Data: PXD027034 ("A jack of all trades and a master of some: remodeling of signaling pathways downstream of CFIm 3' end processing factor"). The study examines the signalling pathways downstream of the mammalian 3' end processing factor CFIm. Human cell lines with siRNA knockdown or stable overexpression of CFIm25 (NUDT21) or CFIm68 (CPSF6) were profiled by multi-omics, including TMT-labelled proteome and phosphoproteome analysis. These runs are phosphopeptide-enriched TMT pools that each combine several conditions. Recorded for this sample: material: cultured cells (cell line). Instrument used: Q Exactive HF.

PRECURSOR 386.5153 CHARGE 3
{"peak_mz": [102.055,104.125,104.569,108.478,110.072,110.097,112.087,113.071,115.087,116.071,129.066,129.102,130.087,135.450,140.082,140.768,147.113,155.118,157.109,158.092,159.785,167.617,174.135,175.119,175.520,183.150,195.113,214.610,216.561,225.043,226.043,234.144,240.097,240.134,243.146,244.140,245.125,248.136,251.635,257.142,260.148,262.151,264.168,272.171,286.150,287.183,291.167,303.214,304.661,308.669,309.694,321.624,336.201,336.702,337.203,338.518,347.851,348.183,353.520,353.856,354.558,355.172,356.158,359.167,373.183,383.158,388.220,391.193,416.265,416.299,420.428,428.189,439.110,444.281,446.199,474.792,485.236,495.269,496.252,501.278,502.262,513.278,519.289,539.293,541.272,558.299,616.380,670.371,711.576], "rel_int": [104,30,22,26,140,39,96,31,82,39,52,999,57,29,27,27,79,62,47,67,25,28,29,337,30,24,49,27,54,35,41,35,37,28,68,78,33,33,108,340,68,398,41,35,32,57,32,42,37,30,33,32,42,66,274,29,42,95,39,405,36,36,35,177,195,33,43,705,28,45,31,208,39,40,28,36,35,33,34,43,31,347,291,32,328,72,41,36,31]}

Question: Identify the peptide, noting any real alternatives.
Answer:
* RSDS[Phospho]LKESR: 0.98

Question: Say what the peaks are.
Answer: imm. E (102.06), imm. R-NH3 (112.09), y1-H2O (157.11), y1-NH3 (158.09), y1 (175.12), b2 (244.14), y2-NH3 (245.13), y4-NH3²⁺ (251.64), y4²⁺ (260.15), y2 (262.15), prec-H3PO4³⁺ (353.86), b3 (359.17), y3-H2O (373.18), y3 (391.19), b4-H3PO4 (428.19), y4-H2O (501.28), y4-NH3 (502.26), y4 (519.29), b5-H3PO4 (541.27)

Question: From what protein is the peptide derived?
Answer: Serine/arginine-rich splicing factor 12 (SRSF12, Q8WXF0), residues 133 to 141.

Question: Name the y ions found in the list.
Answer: y1, y2, y3 and y4.

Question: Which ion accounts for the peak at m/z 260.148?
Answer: The identity of the m/z 260.148 peak is y4²⁺: the last 4 residues (KESR), charge 2+.